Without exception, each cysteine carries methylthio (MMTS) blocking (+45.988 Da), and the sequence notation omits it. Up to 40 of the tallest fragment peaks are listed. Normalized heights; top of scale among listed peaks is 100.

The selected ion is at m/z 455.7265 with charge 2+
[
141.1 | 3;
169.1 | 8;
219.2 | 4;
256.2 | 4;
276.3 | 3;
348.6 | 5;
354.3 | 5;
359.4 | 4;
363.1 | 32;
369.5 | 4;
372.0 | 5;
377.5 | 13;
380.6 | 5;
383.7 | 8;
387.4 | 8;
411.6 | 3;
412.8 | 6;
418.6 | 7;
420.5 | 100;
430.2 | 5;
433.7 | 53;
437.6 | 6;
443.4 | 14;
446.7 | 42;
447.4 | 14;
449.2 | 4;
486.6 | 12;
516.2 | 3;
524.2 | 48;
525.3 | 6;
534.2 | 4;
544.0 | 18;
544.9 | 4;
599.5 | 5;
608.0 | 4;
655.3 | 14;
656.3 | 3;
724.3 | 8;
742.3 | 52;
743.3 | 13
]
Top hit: APSMFTTR
Certainty: 0.99
Competing matches: nothing close
Mods: none
Monoisotopic mass: 909.4378 Da
Precursor mass error: +0.7 ppm
Measured neutral mass: 909.438 Da
Fragment annotation:
[
141.1 | 3 <a2>;
169.1 | 8 <b2>;
219.2 | 4 <none>;
256.2 | 4 <b3>;
276.3 | 3 <none>;
348.6 | 5 <none>;
354.3 | 5 <none>;
359.4 | 4 <none>;
363.1 | 32 <none>;
369.5 | 4 <none>;
372.0 | 5 <none>;
377.5 | 13 <none>;
380.6 | 5 <none>;
383.7 | 8 <none>;
387.4 | 8 <none>;
411.6 | 3 <none>;
412.8 | 6 <none>;
418.6 | 7 <none>;
420.5 | 100 <y7²⁺>;
430.2 | 5 <none>;
433.7 | 53 <none>;
437.6 | 6 <none>;
443.4 | 14 <none>;
446.7 | 42 <precursor-H2O²⁺>;
447.4 | 14 <none>;
449.2 | 4 <none>;
486.6 | 12 <none>;
516.2 | 3 <b5-H2O>;
524.2 | 48 <y4>;
525.3 | 6 <y4 M+1>;
534.2 | 4 <b5>;
544.0 | 18 <none>;
544.9 | 4 <none>;
599.5 | 5 <none>;
608.0 | 4 <none>;
655.3 | 14 <y5>;
656.3 | 3 <y5 M+1>;
724.3 | 8 <y6-H2O>;
742.3 | 52 <y6>;
743.3 | 13 <y6 M+1>
]

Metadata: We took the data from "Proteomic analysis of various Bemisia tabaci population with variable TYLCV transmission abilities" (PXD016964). The sample is from Bemisia tabaci. Sample details: material: whole adult insects; medium: cotton seedlings. enzyme=trypsin. The instrument used was LTQ Orbitrap Velos. Fragment tolerance: 0.5 m/z.